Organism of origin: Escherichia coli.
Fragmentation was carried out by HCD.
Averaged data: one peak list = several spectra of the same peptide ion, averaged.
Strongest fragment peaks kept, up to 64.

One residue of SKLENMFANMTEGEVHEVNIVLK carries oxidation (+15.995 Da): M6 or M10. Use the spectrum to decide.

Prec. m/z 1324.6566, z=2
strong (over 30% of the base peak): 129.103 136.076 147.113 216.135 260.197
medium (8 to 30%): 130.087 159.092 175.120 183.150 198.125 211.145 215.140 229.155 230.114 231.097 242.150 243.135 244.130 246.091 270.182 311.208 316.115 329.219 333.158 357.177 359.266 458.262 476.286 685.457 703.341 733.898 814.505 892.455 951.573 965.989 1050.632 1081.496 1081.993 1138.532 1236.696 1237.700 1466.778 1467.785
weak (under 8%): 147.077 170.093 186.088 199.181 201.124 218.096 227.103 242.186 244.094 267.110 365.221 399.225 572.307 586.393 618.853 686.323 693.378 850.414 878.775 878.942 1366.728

The modified site is M10, giving SKLENMFANM(+15.99)TEGEVHEVNIVLK. b6 at 703.341 and b7 at 850.414 can be matched with the modification on M10, but not with it on M6.

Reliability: 99%
Fragment assignments: y1-H2O at 129.103, y1-NH3 at 130.087, y1 at 147.113, b2-H2O at 198.125, b2 at 216.135, y2-H2O at 242.186, y2 at 260.197, b3-H2O at 311.208, internal EGE at 316.115, b3 at 329.219, internal FAN at 333.158, internal LEN at 357.177, y3 at 359.266, b4 at 458.262, b5 at 572.307, y5 at 586.393, y11++ at 618.853, y6 at 685.457, b6-NH3 at 686.323, b6 at 703.341, y13++ at 733.898, y7 at 814.505, b7 at 850.414, y8 at 951.573, y9 at 1050.632, y11 at 1236.696, y11 isotope at 1237.700, y13 at 1466.778, y13 isotope at 1467.785